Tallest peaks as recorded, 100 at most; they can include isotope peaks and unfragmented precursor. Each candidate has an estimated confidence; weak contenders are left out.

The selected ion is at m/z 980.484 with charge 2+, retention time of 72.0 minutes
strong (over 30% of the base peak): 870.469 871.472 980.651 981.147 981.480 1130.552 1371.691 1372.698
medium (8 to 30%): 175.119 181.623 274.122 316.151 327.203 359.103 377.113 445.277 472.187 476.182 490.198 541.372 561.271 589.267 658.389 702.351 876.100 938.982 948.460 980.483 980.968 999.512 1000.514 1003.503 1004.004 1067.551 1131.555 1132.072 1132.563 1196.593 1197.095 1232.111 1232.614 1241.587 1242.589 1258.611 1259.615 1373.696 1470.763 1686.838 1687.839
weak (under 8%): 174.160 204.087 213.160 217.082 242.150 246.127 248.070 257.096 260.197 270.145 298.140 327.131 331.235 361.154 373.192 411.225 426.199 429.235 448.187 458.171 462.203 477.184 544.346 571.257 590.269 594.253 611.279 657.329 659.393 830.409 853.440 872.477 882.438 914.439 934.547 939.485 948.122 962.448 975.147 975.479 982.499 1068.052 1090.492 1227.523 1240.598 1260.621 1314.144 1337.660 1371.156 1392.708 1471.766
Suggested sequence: IC(cam)SEVLQMEPDNVNALK
Confidence: 0.99
Could also be: none
Modifications: carbamidomethylation on C2 | Chemical formula: C82H138N22O29S2 | Matched intensity: 63% | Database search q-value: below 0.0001 | Measured neutral mass: 1958.953 Da | Residues whose order the peaks leave open: I1-C2, P10-D11, L16-K17
Peak assignments: int VL at 213.16, int SE at 217.08, int LQ at 242.15, a2 at 246.13, int C(cam)S at 248.07, y2 at 260.20, b2 at 274.12, int SEV-H2O at 298.14, int SEV at 316.15, int PDN at 327.13, y3 at 331.24, int C(cam)SE-H2O at 359.10, b3 at 361.15, int LQM at 373.19, int C(cam)SE at 377.11, int PDNV at 426.20, int SEVL at 429.24, y4 at 445.28, a4 at 462.20, b4-H2O at 472.19, int C(cam)SEV at 476.18, int C(cam)SEV iso1 at 477.18, b4 at 490.20, y5 at 544.35, a5 at 561.27, b5-H2O at 571.26, b5 at 589.27, b5 iso1 at 590.27, int PDNVNA at 611.28, y6 at 658.39, y6 iso1 at 659.39, b6 at 702.35, b7 at 830.41, y8-NH3 at 853.44, y8 at 870.47, y8 iso1 at 871.47, y8 iso2 at 872.48, prec++ at 980.48, y9 at 999.51, y9 iso1 at 1000.51, b9 at 1090.49, y10 at 1130.55, y10 iso1 at 1131.56, y10 iso2 at 1132.56, y11-H2O at 1240.60, y11-NH3 at 1241.59, y11-NH3 iso1 at 1242.59, y11 at 1258.61, y11 iso1 at 1259.62, y11 iso2 at 1260.62, y12 at 1371.69, y12 iso1 at 1372.70, y12 iso2 at 1373.70, y13 at 1470.76, y13 iso1 at 1471.77, y15 at 1686.84, y15 iso1 at 1687.84

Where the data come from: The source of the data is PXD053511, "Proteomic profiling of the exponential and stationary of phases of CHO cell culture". The origin of the sample is Cricetulus griseus. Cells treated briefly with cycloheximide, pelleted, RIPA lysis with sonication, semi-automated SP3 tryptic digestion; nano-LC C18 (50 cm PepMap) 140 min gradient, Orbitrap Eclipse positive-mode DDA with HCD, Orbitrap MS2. Sample conditions: strain: CHO-K1GS (non-antibody producing); material: cell pellet; medium: CD FortiCHO with 4 mM L-glutamine; treatment: cycloheximide before harvest; dose: 100 µg/ml for 5 min; time: 96 h (exponential phase). Peptides were produced with trypsin as the protease. Precursors were fragmented using HCD; instrument: Orbitrap Eclipse.